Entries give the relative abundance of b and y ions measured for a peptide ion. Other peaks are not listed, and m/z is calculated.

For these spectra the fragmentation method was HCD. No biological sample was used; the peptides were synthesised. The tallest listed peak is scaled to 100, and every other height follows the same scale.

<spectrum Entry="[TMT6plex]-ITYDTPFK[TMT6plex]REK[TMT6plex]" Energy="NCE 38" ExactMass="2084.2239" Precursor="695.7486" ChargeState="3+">
<mz_values>343.254 376.276 444.302 505.318 509.842 583.377 607.365 631.903 661.419 682.427 722.392 739.940 790.964 821.472 823.440 855.485 871.996 1262.798 1363.846</mz_values>
<intensity_values>25.0 17.0 10.0 5.0 2.0 1.0 4.0 14.0 9.0 100.0 58.0 4.0 1.0 4.0 4.0 2.0 25.0 2.0 2.0</intensity_values>
<annotation>"b1+" "y1+" "b2+" "y2+" "y4++" "y5++" "b3+" "y6++" "y3+" "y7++" "b4+" "y8++" "b9++" "y9++" "b5+" "b10++" "y10++" "y6+" "y7+"</annotation>
</spectrum>

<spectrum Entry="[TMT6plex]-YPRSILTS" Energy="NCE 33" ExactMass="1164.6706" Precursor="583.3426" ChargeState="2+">
<mz_values>106.050 207.098 320.182 367.213 393.234 423.755 480.297 530.821 773.452 959.588</mz_values>
<intensity_values>3.0 39.0 4.0 15.0 47.0 16.0 45.0 100.0 55.0 11.0</intensity_values>
<annotation>"y1+" "y2+" "y3+" "b4++" "b1+" "b5++" "b6++" "b7++" "y7+" "b6+"</annotation>
</spectrum>

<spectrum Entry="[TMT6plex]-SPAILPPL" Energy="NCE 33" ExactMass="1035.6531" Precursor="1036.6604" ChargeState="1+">
<mz_values>229.155 317.202 326.207 439.292 485.292 598.376 711.460 808.513</mz_values>
<intensity_values>12.0 25.0 35.0 1.0 33.0 100.0 86.0 3.0</intensity_values>
<annotation>"y2+" "b1+" "y3+" "y4+" "b3+" "b4+" "b5+" "b6+"</annotation>
</spectrum>

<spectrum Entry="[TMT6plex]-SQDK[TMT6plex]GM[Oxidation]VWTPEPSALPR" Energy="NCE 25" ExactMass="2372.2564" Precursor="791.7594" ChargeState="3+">
<mz_values>560.288 610.839 640.378 703.879 754.403 866.473 867.450 907.495</mz_values>
<intensity_values>33.3 33.3 66.7 33.3 100.0 66.7 100.0 66.7</intensity_values>
<annotation>"b3+" "b7++" "y6+" "b8++" "b9++" "y8+" "b11++" "y14++"</annotation>
</spectrum>